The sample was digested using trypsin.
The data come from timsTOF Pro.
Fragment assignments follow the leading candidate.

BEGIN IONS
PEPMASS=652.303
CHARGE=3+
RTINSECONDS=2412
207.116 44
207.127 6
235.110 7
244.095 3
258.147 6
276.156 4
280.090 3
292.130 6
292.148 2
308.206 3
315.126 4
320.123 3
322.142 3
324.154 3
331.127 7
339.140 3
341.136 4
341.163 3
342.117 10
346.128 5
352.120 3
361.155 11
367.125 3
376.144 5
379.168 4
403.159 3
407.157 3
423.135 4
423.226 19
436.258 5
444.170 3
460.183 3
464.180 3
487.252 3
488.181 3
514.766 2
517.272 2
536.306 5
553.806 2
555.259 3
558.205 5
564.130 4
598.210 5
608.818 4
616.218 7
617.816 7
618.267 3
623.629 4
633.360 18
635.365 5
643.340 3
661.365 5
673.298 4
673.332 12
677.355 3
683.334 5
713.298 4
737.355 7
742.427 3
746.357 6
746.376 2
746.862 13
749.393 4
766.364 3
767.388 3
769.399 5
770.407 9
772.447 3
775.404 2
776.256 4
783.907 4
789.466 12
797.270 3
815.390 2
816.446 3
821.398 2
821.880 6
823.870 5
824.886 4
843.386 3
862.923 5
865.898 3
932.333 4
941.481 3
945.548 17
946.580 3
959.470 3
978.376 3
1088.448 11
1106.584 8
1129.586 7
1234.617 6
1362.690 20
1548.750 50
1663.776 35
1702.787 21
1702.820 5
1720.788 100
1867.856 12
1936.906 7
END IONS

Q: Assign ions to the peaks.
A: [(1720.788, "y15+"), (207.116, "a2+"), (1663.776, "y14+"), (1702.787, "y15-H2O+"), (423.226, "y3+"), (633.360, "y5+"), (746.862, "y12++"), (1867.856, "y16+"), (789.466, "y6+"), (673.332, "y11-H2O++"), (235.110, "b2+"), (258.147, "y2-H2O+"), (292.130, "b3+"), (823.870, "y14-NH3++"), (536.306, "y4+"), (276.156, "y2+"), (766.364, "y13-H2O++"), (487.252, "internal PLFE"), (772.447, "y6-NH3+")]

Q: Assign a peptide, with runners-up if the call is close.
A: SFGNGELDC(cam)GERPLFEK, probability 0.99

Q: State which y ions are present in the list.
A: y2, y3, y4, y5, y6, y12, y14, y15 and y16.